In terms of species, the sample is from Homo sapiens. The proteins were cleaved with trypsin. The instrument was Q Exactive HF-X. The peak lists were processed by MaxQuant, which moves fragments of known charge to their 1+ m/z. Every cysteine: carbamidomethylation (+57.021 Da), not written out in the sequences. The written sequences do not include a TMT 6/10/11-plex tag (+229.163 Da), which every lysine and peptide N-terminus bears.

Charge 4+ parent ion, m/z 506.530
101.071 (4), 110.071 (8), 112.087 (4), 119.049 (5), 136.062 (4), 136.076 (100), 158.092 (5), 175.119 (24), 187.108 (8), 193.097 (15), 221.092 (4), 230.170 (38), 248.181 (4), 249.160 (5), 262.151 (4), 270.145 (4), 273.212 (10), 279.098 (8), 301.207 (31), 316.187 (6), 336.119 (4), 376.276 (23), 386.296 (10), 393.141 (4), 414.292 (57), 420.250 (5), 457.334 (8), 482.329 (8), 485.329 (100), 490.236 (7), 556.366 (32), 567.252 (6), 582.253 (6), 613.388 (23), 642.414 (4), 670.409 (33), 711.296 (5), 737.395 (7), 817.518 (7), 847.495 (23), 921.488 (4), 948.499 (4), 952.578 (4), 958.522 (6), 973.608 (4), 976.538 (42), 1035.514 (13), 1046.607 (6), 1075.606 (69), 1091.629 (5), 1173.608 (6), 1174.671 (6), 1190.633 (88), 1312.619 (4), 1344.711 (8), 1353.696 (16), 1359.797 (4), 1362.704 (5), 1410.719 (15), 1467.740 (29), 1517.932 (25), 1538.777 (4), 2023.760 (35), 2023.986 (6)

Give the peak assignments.
b3 = 485.33, immonium Y = 136.08, y8 = 1190.63, y7 = 1075.61, b2 = 414.29, y6 = 976.54, intact tag = 230.17, b6 = 670.41, b4 = 556.37, b1 = 301.21, y11 = 1467.74, y1 = 175.12, b5 = 613.39, y5 = 847.50, y9 = 1353.70, y10 = 1410.72, int. GY-CO = 193.10, a1 = 273.21, a2 = 386.30, int. YD = 279.10, a3 = 457.33, y4 = 490.24, y6-H2O = 958.52, y8-NH3 = 1173.61, y1-NH3 = 158.09, int. GGYD = 393.14, b8 = 948.50, y2 = 262.15, immonium R-NH3 = 112.09, y12 = 1538.78, int. GY = 221.09, a6 = 642.41, int. GYD = 336.12

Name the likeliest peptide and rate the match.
{"ALAAGGYDVEKNNSR": 0.99}